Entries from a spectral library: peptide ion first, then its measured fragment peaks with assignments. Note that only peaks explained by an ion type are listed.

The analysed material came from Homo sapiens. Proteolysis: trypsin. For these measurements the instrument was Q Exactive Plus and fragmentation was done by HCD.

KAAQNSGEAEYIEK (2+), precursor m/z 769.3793
(102.055) 16 <E immonium> / (129.102) 100 <y_1-H2O> / (130.086) 26 <y_1-NH3> / (136.075) 59 <Y immonium> / (147.113) 47 <y_1>
(258.145) 47 <y_2-H2O> / (276.155) 33 <y_2> / (389.239) 16 <y_3> / (496.253) 29 <b_5-NH3> / (513.279) 16 <b_5>
(552.301) 19 <y_4> / (752.374) 38 <y_6> / (938.455) 17 <y_8> / (986.454) 49 <b_10> / (1025.482) 19 <y_9>
(1139.524) 17 <y_10> / (1149.522) 31 <b_11> / (1262.596) 14 <b_12>
Estimated confidence: almost certain, 99%

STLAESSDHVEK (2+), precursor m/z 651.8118
(110.071) 16 <H immonium> / (129.102) 19 <y_1-H2O> / (130.086) 11 <y_1-NH3> / (147.113) 19 <y_1> / (157.133) 22 <int. LA-CO>
(161.092) 31 <a_2> / (171.076) 32 <b_2-H2O> / (185.128) 24 <int. LA> / (189.087) 53 <b_2> / (258.144) 16 <y_2-H2O>
(276.155) 12 <y_2> / (284.160) 100 <b_3-H2O> / (302.171) 31 <b_3> / (373.208) 14 <b_4> / (375.224) 12 <y_3>
(427.156) 11 <int. SSDH> / (456.707) 11 <y_8-H2O 2+> / (512.282) 40 <y_4> / (714.340) 19 <y_6> / (801.372) 70 <y_7>
(912.404) 26 <y_8-H2O> / (930.415) 67 <y_8> / (983.444) 12 <y_9-H2O> / (1001.452) 100 <y_9> / (1114.537) 26 <y_10>
Estimated confidence: almost certain, 99%